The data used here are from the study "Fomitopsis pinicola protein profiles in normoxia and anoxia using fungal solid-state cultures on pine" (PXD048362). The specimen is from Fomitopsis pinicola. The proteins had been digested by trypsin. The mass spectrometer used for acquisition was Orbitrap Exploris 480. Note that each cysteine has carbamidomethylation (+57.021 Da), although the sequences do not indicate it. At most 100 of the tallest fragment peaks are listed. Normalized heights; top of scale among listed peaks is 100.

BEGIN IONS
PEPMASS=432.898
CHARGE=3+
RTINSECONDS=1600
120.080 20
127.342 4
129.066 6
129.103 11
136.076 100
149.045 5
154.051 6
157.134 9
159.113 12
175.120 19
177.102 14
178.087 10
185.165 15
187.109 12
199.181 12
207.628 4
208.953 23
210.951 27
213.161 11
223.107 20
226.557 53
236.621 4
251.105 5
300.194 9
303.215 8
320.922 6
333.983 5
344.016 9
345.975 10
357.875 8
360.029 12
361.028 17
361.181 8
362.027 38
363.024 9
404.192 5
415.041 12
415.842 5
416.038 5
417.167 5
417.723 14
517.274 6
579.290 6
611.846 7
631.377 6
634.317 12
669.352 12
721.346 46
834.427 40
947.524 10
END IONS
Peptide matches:
1. YSVILSSDEKR (0.99)
Modified residues: none | Explained intensity: 40% | Cleavages seen: 7 of 10 | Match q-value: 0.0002 | Observed mass: 1295.672 Da | Order taken from the database: Y1-S2, S7-E9
Assignments: Imm-Y at 136.08, y1 at 175.12, y3-H2O 2+ at 207.63, a2 at 223.11, b2 at 251.11, int(SVI) at 300.19, y2 at 303.22, y6 2+ at 361.18, y7 2+ at 417.72, y5 at 634.32, y6 at 721.35, y7 at 834.43, y8 at 947.52